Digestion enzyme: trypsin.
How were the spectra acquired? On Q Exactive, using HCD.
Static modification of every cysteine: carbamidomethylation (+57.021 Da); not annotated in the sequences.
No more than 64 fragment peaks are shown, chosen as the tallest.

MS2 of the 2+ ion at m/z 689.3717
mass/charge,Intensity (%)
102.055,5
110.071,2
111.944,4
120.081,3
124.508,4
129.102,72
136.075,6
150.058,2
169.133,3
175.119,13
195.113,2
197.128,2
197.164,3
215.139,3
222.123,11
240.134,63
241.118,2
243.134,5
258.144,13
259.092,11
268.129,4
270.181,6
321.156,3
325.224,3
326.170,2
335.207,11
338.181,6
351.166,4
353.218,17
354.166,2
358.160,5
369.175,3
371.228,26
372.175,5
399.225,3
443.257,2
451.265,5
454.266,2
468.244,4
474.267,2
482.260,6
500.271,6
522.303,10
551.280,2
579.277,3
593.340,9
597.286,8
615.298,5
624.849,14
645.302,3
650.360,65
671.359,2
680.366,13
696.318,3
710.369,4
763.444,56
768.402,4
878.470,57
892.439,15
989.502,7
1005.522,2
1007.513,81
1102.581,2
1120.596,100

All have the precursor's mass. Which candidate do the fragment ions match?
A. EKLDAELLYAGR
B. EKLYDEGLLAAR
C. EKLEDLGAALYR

C, sequence EKLEDLGAALYR. Per candidate, the matched b and y ions number 6 for A, 6 for B and 15 for C.

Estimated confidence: almost certain
Explained peaks: 102.055 is a1; 136.075 is imm. Y; 175.119 is y1; 215.139 is internal LE-28; 240.134 is b2-18; 241.118 is b2-17; 243.134 is internal LE; 258.144 is b2; 321.156 is y2-17; 338.181 is y2; 353.218 is b3-18; 358.160 is internal LED; 371.228 is b3; 451.265 is y3; 482.260 is b4-18; 500.271 is b4; 522.303 is y4; 593.340 is y5; 597.286 is b5-18; 615.298 is b5; 624.849 is y11^2; 650.360 is y6; 680.366 is precursor-18^2; 710.369 is b6-18; 763.444 is y7; 878.470 is y8; 989.502 is y9-18; 1007.513 is y9; 1102.581 is y10-18; 1120.596 is y10